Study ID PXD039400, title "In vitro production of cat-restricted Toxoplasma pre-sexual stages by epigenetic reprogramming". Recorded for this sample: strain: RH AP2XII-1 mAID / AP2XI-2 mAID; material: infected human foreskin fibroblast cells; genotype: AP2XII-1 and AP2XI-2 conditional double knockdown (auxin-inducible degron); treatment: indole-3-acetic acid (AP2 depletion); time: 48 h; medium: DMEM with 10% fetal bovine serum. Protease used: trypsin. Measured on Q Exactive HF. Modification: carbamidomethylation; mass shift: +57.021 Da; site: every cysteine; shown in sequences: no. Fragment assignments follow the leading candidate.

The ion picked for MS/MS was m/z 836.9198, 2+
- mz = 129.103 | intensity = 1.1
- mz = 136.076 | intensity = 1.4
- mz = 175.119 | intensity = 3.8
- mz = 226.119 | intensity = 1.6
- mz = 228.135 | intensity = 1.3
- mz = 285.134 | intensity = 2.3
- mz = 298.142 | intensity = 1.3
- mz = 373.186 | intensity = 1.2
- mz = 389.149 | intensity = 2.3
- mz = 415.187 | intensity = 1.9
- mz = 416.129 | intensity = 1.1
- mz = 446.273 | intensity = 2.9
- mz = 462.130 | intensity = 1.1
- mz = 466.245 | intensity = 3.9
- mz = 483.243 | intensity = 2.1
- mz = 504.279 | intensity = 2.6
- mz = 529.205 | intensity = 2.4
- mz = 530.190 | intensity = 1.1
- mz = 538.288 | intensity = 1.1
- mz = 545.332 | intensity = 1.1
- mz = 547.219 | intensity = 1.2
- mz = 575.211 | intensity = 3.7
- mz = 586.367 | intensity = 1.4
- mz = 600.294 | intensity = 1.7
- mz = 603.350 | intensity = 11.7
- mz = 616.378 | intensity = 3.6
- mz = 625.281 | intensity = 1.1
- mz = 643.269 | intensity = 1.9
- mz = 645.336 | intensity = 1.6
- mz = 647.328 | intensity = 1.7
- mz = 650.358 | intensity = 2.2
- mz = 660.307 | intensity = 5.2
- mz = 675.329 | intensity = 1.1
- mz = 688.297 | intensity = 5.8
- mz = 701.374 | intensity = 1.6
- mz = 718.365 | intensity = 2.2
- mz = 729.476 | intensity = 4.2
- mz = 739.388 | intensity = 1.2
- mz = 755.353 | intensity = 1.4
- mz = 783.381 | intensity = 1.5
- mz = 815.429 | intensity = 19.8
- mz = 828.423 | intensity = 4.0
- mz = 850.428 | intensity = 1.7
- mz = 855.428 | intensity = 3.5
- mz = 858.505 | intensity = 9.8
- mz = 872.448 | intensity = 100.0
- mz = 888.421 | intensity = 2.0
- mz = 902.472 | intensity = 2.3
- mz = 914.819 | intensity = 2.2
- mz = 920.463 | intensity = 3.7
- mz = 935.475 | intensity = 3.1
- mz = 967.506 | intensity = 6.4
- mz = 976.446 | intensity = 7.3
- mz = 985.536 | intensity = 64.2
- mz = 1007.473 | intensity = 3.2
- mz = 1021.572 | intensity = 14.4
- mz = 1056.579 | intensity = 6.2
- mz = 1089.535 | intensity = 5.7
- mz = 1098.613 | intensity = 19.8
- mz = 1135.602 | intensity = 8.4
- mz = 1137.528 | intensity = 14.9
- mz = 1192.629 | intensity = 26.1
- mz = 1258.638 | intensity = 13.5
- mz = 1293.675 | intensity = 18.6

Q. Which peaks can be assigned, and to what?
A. y1 175.12; y4 504.28; y5 603.35; y6 718.37; y7 815.43; y8 872.45; y9 985.54; y10 1098.61; y11 1258.64; b4 415.19; b5 575.21; b6 688.30; y8-NH3 855.43; y9-H2O 967.51; b7-H2O 783.38; a5 547.22; a6 660.31; DCL internal 389.15; GEDC internal 462.13

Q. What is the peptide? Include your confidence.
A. IGEDCLIGPDVTIDR
Conf.: 99%
Lower-ranked matches: none close
Likely also present: YSQTGNYELAVALSR [z=2] - y4 446.27; y6 616.38; y8 858.51; y9 1021.57; y11 1192.63; y12 1293.68